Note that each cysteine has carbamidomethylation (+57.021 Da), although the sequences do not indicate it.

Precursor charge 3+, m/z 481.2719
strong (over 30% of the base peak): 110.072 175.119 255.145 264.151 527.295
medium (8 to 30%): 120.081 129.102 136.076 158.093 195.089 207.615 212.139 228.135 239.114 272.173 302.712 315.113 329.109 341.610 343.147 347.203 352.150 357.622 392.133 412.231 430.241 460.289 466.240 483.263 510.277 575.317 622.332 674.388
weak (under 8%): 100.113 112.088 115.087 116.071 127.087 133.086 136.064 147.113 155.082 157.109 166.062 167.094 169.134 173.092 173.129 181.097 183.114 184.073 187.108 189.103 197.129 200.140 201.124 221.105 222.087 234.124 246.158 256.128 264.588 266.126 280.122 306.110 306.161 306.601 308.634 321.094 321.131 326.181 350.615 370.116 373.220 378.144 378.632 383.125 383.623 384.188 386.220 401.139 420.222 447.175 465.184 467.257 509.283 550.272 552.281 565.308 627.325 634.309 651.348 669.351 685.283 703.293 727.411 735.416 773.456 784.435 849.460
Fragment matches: 112.09 Imm-R-NH3 | 157.11 y1-H2O+ | 158.09 y1-NH3+ | 169.13 a2+ | 175.12 y1+ | 197.13 b2+ | 246.16 y2+ | 347.20 y3+ | 460.29 y4+ | 483.26 b5+ | 565.31 b6-NH3+ | 575.32 y5+ | 651.35 b7-H2O+ | 669.35 b7+ | 674.39 y6+ | 773.46 y7+
Call: VPTANVSVVDLTAR
Confidence in the match: 0.99
Mods: none; Calculated mass: 1440.7936 Da; Intensity explained: 17%; Cleavages seen: 9 of 13; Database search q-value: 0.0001; From protein: Glyceraldehyde-3-phosphate dehydrogenase (gpd-1, P54118); Organism: Neurospora crassa; Residues the ladder does not order: V1-P2, T3-N5, V6-S7

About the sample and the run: The sample was taken from Neurospora crassa. Experimental condition: strain: FGSC 2489; genotype: wild type; medium: Vogel's salts, pre-grown on 2% sucrose; treatment: glucomannodextrins; dose: 2 mM; time: 2 minute; extract: IMAC phosphopeptide enrichment. The proteins were cleaved with trypsin. Instrument of acquisition: Q Exactive.